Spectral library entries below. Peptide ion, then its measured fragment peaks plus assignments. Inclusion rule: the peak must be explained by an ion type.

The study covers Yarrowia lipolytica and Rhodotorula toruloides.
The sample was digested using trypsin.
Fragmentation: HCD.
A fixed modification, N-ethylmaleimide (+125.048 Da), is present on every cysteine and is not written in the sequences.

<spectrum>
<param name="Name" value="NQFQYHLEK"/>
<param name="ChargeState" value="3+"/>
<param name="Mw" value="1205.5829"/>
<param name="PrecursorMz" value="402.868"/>
<mz_values>110.0704 120.0799 129.1013 130.0855 136.0749 147.1117 226.0810 243.1083 251.1508 258.1448 263.6539 276.1584 301.1292 345.1834 389.2385 400.2082 400.6997 409.2123 414.2116 429.1852 482.7473 526.2973 537.7740 538.2631 689.3585 800.3855 817.4180</mz_values>
<intensity_values>19 48 23 13 12 24 12 10 8 10 6 7 12 29 24 40 100 17 11 6 16 24 8 12 32 6 10</intensity_values>
<annotation>"immonium H" "immonium F" "y1-H2O" "y1-NH3" "immonium Y" "y1" "b2-NH3" "b2" "int. HL" "y2-H2O" "y4 2+" "y2" "int. YH" "y5 2+" "y3" "y6-H2O 2+" "y6-NH3 2+" "y6 2+" "int. YHL" "int. QYH" "y7 2+" "y4" "y8-H2O 2+" "y8-NH3 2+" "y5" "y6-NH3" "y6"</annotation>
</spectrum>
Est. probability: 0.99

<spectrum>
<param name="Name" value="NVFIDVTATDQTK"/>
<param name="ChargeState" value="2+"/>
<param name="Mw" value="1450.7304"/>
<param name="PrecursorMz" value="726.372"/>
<mz_values>120.0807 186.1241 214.1192 233.1653 261.1606 361.1888 592.2974 663.3375 764.3823 863.4543 978.4772 1091.5645 1238.6354</mz_values>
<intensity_values>20 73 42 10 11 54 13 19 43 31 98 65 100</intensity_values>
<annotation>"immonium F" "a2" "b2" "int. FI-CO" "int. FI" "b3" "y5" "y6" "y7" "y8" "y9" "y10" "y11"</annotation>
</spectrum>
Est. probability: 0.99

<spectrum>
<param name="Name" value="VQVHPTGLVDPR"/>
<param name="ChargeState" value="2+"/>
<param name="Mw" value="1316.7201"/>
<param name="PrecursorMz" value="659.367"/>
<mz_values>110.0706 175.1189 228.1349 272.1719 327.2027 393.1867 436.2661 464.2634 561.3167 583.3095 836.4714 854.4783 991.5347 1046.5692 1090.6014</mz_values>
<intensity_values>6 8 7 100 4 3 5 15 2 3 5 19 4 68 4</intensity_values>
<annotation>"immonium H" "y1" "b2" "y2" "b3" "int. HPTG" "a4" "b4" "b5" "int. PTGLVD" "y8-H2O" "y8" "y9" "b10" "y10"</annotation>
</spectrum>
Est. probability: 0.99

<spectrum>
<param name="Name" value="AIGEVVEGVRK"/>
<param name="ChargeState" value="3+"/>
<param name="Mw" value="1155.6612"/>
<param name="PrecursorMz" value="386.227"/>
<mz_values>129.1024 130.0865 147.1129 157.1337 159.0765 171.1493 185.1288 187.0715 199.1442 201.1236 229.1195 242.1506 286.1409 344.2121 393.7469 449.2609 459.3060 486.7804 570.3370 588.3495 670.3909 687.4184 786.4873 972.5468</mz_values>
<intensity_values>9 6 10 100 19 14 11 44 6 5 7 3 40 11 15 5 43 30 5 78 4 84 32 4</intensity_values>
<annotation>"y1-H2O" "y1-NH3" "y1" "a2" "int. GE-CO" "int. VV-CO" "b2" "int. GE" "int. VV" "int. EV-CO" "int. EV" "b3" "int. GEV" "y6 2+" "y7 2+" "y8-H2O 2+" "y4" "y9 2+" "y5-H2O" "y5" "y6-NH3" "y6" "y7" "y9"</annotation>
</spectrum>
Est. probability: 0.99

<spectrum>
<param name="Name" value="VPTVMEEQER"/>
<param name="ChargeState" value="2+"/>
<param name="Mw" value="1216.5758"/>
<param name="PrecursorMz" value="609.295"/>
<mz_values>158.0907 169.1320 171.1115 173.1273 175.1174 181.0957 197.1269 199.1065 201.1215 280.1642 298.1749 379.2309 397.2431 411.1785 429.2150 432.2190 502.2289 550.7546 558.2542 559.7599 561.2599 600.2928 690.3064 821.3449 920.4127 1021.4600 1118.5132</mz_values>
<intensity_values>1 12 5 6 12 5 9 9 3 12 13 4 6 2 3 4 2 8 2 100 7 10 22 62 34 54 15</intensity_values>
<annotation>"y1-NH3" "a2" "int. PT-CO" "int. TV-CO" "y1" "int. PT-H2O" "b2" "int. PT" "int. TV" "b3-H2O" "b3" "b4-H2O" "b4" "y6 2+" "int. PTVM" "y3" "y8-H2O 2+" "y9-H2O 2+" "int. PTVME" "y9 2+" "y4" "parent-H2O 2+" "y5" "y6" "y7" "y8" "y9"</annotation>
</spectrum>
Est. probability: 0.99